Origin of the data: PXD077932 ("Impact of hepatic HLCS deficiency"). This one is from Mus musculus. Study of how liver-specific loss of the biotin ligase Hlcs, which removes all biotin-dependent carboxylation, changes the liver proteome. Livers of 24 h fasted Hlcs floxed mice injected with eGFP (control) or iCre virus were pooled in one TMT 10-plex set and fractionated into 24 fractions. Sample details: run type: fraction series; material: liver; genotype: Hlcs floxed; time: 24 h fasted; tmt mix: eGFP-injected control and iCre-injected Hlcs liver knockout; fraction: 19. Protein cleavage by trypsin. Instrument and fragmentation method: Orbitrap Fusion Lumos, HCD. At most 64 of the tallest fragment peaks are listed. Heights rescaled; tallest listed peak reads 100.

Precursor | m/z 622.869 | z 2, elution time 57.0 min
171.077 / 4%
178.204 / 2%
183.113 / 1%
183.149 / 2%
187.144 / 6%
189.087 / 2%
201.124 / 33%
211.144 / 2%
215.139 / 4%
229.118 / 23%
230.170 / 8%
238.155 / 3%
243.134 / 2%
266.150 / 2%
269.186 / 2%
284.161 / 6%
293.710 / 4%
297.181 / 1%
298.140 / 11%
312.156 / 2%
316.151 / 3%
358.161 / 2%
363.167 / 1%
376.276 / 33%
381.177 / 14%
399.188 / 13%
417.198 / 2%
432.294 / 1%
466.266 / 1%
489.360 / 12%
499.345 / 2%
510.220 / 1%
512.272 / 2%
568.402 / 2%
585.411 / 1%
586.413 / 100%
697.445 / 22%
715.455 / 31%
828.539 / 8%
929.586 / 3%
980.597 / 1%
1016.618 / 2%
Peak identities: 376.276: y1 +K(tmt); 489.360: y2 +L; 586.413: y3 +P; 715.455: y4 +E; 828.539: y5 +I; 929.586: y6 +T; 1016.618: y7 +S; 229.118: b2 +DL; 316.151: b3 +S; 417.198: b4 +T; 568.402: y3-H2O; 697.445: y4-H2O; 298.140: b3-H2O; 399.188: b4-H2O; 512.272: b5-H2O; 201.124: a2; 171.077: int(ST-H2O); 183.149: int(PL-CO); 187.144: int(TI-CO); 189.087: int(ST); 211.144: int(PL); 215.139: int(TI); 243.134: int(IE); 230.170: intact tag
Leading candidate: DLSTIEPLK(tmt) (about even, 50%); else DISTLEPLK(tmt) (about even, 50%)
I/L variants: identical fragment masses.